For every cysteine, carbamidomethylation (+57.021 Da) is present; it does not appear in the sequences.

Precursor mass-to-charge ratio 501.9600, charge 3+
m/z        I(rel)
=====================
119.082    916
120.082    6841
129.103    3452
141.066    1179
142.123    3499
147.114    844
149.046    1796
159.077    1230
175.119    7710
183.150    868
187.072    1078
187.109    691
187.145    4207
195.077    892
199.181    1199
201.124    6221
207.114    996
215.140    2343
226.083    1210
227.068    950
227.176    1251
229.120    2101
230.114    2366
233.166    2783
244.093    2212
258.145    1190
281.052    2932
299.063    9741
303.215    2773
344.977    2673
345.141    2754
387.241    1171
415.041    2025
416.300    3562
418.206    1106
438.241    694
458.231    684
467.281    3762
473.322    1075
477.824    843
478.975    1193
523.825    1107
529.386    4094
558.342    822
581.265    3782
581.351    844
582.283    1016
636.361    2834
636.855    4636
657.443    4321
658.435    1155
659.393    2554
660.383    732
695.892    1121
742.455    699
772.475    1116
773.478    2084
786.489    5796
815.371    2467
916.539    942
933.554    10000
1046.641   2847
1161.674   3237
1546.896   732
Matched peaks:
933.55  y7
175.12  y1
120.08  immonium F
201.12  internal DI-CO
786.49  y6
636.86  y10-NH3^2+
657.44  y5
187.15  a2
529.39  y4
467.28  y7^2+
416.30  y3
1161.67  y9
1046.64  y8
636.36  y10-H2O^2+
303.22  y2
345.14  internal TQD
230.11  internal TQ
215.14  b2
244.09  internal QD
229.12  internal DI
227.18  internal LL
199.18  internal LL-CO
695.89  y11^2+
523.83  y8^2+
916.54  y7-NH3
458.23  b4
Candidate: ITQDIFQ[+0.9840]QLLKR (confidence 0.80); alternatively ITQDIFQQ[+0.9840]LLKR (confidence 0.05)
Organism: Homo sapiens
Observed mass: 1502.858 Da

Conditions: The analysed material came from Homo sapiens. Protease for the digest: trypsin. Peptide fragmentation: HCD.